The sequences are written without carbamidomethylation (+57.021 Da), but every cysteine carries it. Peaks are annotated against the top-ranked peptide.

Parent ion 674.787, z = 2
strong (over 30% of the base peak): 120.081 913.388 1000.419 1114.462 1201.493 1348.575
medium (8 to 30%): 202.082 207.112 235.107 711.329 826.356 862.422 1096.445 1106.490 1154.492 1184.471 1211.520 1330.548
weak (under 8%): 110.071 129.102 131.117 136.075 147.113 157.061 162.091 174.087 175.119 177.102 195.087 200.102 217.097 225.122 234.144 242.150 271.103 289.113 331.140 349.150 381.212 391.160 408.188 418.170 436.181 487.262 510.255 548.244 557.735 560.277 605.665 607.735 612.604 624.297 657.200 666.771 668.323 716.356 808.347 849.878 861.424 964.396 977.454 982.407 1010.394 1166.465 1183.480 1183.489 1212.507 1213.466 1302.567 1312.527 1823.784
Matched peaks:
120.08,imm(F)
129.10,y1-18
147.11,y1
174.09,int. SN-28
202.08,int. SN
207.11,a2
217.10,b2-18
234.14,y2
235.11,b2
271.10,int. SNS-18
289.11,int. SNS
331.14,b3-18
349.15,b3
381.21,y3
391.16,int. NEF
408.19,a4
418.17,b4-18
436.18,b4
510.26,y4
557.74,y10^2
624.30,y5
711.33,y6
808.35,y7-18
826.36,y7
913.39,y8
982.41,y9-18
1000.42,y9
1096.45,y10-18
1114.46,y10
1183.49,y11-18
1201.49,y11
Possible sequences:
1. FSNSSS(fo)SNEFSK (good, 90%)
Molecular formula: C56H81N15O24
Theoretical neutral mass: 1347.5579 Da
Explained intensity: 58%
Bond coverage: 11 of 11
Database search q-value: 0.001
Protein: Filaggrin-2 (FLG2, Q5D862)
Position in protein: 404-415
Precursor neutral mass: 1347.559 Da
Stretches of unproven order: none

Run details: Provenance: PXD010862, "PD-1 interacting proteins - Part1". Organism of origin: Mus musculus. The study identifies proteins interacting with the coinhibitory receptor PD-1 in primary mouse CD4+ effector T cells by affinity purification of endogenously Twin-Strep-tagged PD-1 followed by mass spectrometry. Cells from PD-1-OST knock-in mice and from wild-type control mice were left unstimulated or treated with pervanadate for 2, 5 or 15 min, in three independent biological replicates. Conditions of this sample: material: CD4+ effector T cells; extract: Strep-Tactin affinity purification of PD-1 complexes. The proteins had been digested by trypsin. Mass spectrometer: Orbitrap Fusion Lumos. Note that fragments of known charge are reported as if singly charged.